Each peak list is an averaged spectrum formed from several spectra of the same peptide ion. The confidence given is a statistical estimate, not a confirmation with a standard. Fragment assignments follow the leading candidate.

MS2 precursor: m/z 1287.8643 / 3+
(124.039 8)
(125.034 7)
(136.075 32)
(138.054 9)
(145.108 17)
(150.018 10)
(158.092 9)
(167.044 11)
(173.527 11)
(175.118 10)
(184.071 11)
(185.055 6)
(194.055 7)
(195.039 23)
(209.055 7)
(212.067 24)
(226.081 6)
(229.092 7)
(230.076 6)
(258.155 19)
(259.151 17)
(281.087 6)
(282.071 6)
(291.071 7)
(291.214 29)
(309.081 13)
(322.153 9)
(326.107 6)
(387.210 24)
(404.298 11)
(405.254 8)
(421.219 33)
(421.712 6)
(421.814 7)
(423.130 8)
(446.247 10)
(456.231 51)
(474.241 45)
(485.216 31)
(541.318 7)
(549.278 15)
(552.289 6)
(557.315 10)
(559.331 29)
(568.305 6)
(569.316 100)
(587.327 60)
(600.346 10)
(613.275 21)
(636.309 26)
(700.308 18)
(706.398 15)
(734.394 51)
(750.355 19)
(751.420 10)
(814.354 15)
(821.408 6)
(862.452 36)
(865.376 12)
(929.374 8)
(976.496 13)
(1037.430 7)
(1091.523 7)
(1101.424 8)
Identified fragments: y1+ = 175.118, y2+ = 322.153, y3+ = 485.216, y4+ = 613.275, y5+ = 700.308, y6+ = 814.354, y7+ = 929.374, y9+ = 1101.424, b1+ = 259.151, b2+ = 387.210, b3+ = 474.241, b4+ = 587.327, b5+ = 734.394, b6+ = 862.452, b7+ = 976.496, b8+ = 1091.523, y1-NH3+ = 158.092, y2-CH4SO+ = 258.155, y3-CH4SO+ = 421.219, y4-CH4SO+ = 549.278, y5-CH4SO+ = 636.309, y6-CH4SO+ = 750.355, y7-CH4SO+ = 865.376, y9-CH4SO+ = 1037.430, b3-H2O+ = 456.231, b4-H2O+ = 569.316, a3+ = 446.247, a4+ = 559.331, a5+ = 706.398, NN internal = 229.092, ND internal = 230.076, imm. Y = 136.075, whole tag = 145.108
Putative peptide: (itraq4)-NQSLFQNDESNNNNNNFSGYNNSGDDNSQYM(ox)R
ID confidence: high
PTMs: an iTRAQ 4-plex tag on the N-terminus and oxidation on M31; Formula: C152[13C]3H225N50[15N]O64S; Theoretical neutral mass: 3860.5711 Da; Intensity explained: 72%

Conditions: Taxon: Plasmodium falciparum. How were the ions fragmented? By HCD.